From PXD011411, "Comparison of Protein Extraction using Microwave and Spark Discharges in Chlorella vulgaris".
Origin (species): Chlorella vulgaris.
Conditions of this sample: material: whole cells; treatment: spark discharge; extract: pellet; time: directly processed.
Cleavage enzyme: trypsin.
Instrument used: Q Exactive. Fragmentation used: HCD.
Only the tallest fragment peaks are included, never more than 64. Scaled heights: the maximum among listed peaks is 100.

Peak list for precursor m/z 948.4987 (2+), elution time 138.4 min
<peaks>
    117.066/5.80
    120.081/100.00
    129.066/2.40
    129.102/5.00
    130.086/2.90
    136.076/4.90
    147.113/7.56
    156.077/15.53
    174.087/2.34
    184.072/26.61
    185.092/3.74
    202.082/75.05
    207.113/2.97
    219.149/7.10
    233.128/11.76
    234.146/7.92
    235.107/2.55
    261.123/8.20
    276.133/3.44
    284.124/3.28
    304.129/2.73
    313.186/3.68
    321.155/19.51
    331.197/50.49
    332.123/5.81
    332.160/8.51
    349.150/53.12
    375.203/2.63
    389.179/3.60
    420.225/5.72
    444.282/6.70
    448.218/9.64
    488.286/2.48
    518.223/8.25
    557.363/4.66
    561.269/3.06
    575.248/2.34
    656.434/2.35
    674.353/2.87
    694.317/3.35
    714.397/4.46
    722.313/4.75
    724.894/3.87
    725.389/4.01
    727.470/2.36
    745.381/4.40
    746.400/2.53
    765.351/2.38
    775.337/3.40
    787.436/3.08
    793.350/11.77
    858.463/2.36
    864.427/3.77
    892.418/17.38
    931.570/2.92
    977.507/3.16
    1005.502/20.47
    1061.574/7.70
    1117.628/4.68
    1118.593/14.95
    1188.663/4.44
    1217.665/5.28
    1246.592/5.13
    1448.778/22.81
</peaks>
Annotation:
* 147.113 = y1 +K
* 234.146 = y2 +S
* 331.197 = y3 +P
* 444.282 = y4 +I
* 557.363 = y5 +L
* 656.434 = y6 +V
* 727.470 = y7 +A
* 1117.628 = y11
* 1188.663 = y12 +A
* 1448.778 = y14 +PY
* 724.894 = y14 2+
* 202.082 = b2 +(cam)-SG
* 349.150 = b3 +F
* 448.218 = b4 +V
* 129.102 = y1-H2O
* 130.086 = y1-NH3
* 313.186 = y3-H2O
* 184.072 = b2-H2O
* 117.066 = a1
* 174.087 = a2
* 321.155 = a3
* 420.225 = a4
* 129.066 = internal-AG
* 185.092 = internal-PS
* 207.113 = internal-YA-CO
* 233.128 = internal-PY-CO
* 235.107 = internal-YA
* 261.123 = internal-PY
* 276.133 = internal-GFA
* 332.160 = internal-PYA
* 375.203 = internal-GFAV
* 389.179 = internal-PYAG
* 518.223 = internal-PYAGE
* 575.248 = internal-PYAGEG
* 120.081 = F immonium
* 136.076 = Y immonium
Best match: (cam)-SGFVPYAGEGFAVLIPSK
How sure: 75%
Close rivals: something else (25%)